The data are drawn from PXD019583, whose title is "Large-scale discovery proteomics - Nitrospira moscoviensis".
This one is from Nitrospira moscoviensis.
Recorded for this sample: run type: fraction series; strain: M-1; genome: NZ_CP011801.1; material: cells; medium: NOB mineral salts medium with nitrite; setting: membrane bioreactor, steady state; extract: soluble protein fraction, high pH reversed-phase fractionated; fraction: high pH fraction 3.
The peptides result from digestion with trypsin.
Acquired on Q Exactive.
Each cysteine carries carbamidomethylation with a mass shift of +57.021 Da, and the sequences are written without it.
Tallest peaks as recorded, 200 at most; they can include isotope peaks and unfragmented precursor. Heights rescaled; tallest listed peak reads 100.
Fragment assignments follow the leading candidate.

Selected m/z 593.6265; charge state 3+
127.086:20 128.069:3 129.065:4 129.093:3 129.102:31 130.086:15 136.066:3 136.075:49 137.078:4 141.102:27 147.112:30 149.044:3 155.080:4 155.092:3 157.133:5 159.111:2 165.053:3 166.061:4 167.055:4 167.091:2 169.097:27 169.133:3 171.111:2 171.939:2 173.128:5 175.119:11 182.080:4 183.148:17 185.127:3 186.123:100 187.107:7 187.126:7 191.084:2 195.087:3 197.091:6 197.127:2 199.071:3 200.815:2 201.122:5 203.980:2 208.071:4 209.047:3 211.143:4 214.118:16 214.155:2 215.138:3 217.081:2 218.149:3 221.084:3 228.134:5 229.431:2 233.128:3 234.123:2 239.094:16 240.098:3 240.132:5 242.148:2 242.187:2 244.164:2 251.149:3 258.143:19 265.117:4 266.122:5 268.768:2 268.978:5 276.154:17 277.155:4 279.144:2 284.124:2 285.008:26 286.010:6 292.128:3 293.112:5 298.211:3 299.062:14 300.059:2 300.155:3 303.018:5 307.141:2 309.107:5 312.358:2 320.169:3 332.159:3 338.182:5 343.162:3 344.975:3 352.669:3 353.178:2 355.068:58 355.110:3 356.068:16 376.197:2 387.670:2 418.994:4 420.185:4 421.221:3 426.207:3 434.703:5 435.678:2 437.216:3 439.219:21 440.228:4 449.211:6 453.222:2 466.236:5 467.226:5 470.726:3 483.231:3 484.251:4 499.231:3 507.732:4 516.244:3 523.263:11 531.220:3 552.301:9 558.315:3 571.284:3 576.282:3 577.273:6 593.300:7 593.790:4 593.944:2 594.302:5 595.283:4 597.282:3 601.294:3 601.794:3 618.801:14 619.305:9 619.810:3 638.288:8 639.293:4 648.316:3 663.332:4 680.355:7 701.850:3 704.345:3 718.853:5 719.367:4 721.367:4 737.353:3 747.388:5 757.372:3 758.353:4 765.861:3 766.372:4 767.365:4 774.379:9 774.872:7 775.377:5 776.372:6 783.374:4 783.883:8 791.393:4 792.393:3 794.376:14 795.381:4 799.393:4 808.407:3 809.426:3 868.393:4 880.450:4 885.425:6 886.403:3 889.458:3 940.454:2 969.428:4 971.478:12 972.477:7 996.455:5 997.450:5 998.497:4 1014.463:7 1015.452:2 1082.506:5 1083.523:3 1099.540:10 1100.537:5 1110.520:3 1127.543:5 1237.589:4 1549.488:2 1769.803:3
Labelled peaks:
m/z 129.102: y1-H2O
m/z 130.086: y1-NH3
m/z 136.075: immonium Y
m/z 137.078: immonium Y 13C
m/z 147.112: y1
m/z 186.123: a2
m/z 187.126: a2 13C
m/z 197.091: b2-NH3
m/z 214.118: b2
m/z 258.143: y2-H2O
m/z 276.154: y2
m/z 277.155: y2 13C
m/z 320.169: int. SLH-H2O
m/z 332.159: b6-NH3++
m/z 338.182: int. SLH
m/z 343.162: b3
m/z 420.185: int. QYQ
m/z 439.219: y3
m/z 466.236: int. SLHQ
m/z 467.226: int. ESLH
m/z 552.301: y4
m/z 618.801: y9++
m/z 619.305: y9++ 13C
m/z 619.810: y9++ 13C2
m/z 663.332: y5-NH3
m/z 680.355: y5
m/z 718.853: y11++
m/z 774.379: y12-H2O++
m/z 783.374: y12++
m/z 791.393: y6-NH3
m/z 792.393: y6-NH3 13C
m/z 971.478: y7
m/z 972.477: y7 13C
m/z 1099.540: y8
m/z 1100.537: y8 13C
Proposed sequence: NVESLHQYQQLYEK
How sure: confident, 99%
Calculated monoisotopic mass: 1777.8635 Da; Precursor mass error: -3.3 ppm; Cleavages seen: 10 of 13; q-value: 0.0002; From protein: DNA2/NAM7 helicase helicase domain-containing protein (NITMOv2_0128, A0A0K2G6J9); Protein positions: 330-343; Measured neutral mass: 1777.858 Da; Order taken from the database: N1-V2, S4-L5, Y8-Q9